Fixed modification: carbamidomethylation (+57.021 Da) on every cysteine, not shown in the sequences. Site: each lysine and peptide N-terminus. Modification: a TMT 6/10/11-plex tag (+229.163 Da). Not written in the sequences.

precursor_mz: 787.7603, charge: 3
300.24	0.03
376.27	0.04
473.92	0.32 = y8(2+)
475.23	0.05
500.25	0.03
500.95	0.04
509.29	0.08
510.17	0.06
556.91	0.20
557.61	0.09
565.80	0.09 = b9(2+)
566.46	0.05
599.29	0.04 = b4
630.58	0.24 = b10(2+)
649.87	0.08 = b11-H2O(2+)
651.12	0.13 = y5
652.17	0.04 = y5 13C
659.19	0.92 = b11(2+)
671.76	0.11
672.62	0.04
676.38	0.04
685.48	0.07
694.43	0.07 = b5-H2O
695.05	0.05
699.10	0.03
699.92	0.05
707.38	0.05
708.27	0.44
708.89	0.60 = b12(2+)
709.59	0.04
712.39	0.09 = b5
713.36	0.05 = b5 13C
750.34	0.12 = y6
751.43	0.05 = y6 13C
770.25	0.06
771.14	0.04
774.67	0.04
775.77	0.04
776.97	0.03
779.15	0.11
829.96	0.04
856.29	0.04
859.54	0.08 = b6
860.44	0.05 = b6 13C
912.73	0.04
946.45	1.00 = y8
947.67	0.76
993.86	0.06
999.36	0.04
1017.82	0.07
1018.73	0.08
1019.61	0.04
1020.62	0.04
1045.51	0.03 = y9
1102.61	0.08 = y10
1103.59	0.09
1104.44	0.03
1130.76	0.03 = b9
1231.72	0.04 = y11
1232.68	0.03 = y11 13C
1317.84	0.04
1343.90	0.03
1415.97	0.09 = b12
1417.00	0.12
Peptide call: AGQLLFGTLEGVPVVCMQGR (0.99)
Calculated monoisotopic mass: 2360.2547 Da; Cleavages seen: 9 of 19; From protein: Purine nucleoside phosphorylase (PAPYR_1748, A0ABQ8UR69); Location: 70-89; Organism: Paratrimastix pyriformis; Precursor neutral mass: 2360.259 Da; Peptide ends: one end was not made by the enzyme; Residues the ladder does not order: A1-L4, G7-L9, P13-V14, C16-R20

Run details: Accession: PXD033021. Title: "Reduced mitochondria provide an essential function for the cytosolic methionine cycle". Taxonomy: Paratrimastix pyriformis. Sample conditions: material: cells; tmt channels: differential centrifugation subcellular fractions (LOPIT). The digestion used trypsin. Precursors were fragmented using CID; instrument: Orbitrap Fusion. Fragments were measured at unit resolution, so match them within 0.5 m/z.